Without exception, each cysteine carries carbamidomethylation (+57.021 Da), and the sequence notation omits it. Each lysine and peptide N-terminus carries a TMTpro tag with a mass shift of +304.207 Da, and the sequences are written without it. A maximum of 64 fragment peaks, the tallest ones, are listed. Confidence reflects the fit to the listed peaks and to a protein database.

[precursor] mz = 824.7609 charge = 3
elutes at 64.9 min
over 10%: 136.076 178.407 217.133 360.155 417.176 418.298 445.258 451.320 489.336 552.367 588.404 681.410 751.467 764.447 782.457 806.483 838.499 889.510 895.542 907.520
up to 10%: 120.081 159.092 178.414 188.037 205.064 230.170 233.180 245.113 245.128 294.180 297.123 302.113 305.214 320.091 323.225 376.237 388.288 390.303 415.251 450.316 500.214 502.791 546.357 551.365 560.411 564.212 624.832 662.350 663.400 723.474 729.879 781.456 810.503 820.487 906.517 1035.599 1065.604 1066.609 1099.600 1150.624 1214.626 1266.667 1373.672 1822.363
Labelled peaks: imm(F) = 120.08; imm(Y) = 136.08; GM[Oxidation] internal = 205.06; tag ion = 305.21; DGM[Oxidation] internal = 320.09; a1 = 390.30; b1 = 418.30; y1 = 451.32; b2 = 489.34; y2 = 552.37; a3 = 560.41; b3 = 588.40; y3-H2O = 663.40; y3 = 681.41; a4 = 723.47; b4 = 751.47; y4-H2O = 764.45; y4 = 782.46; a5 = 810.50; b5-H2O = 820.49; b5 = 838.50; y5 = 895.54; y7-CH4SO = 1035.60; y7 = 1099.60; y8-CH4SO = 1150.62; y8 = 1214.63; b9 = 1373.67
ID: IAVYSCP[Oxidation]FDGM[Oxidation]ITETK
How sure: medium, 75%

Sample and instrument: The sample analysed here came from Homo sapiens. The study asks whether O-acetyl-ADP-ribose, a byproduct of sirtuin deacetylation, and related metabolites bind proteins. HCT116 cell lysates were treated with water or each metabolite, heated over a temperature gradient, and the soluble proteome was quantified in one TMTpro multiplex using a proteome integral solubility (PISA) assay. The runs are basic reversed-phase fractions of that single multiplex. Sample conditions: strain: HCT116; material: cell lysate; extract: soluble fraction after 48-58 °C heat gradient; multiplexed treatments: water control, O-acetyl-ADP-ribose, ADP-ribose, nicotinamide, NAD, AMP (1 mM each). Digestion enzyme: trypsin. For these measurements the instrument was Orbitrap Fusion Lumos and fragmentation was done by HCD.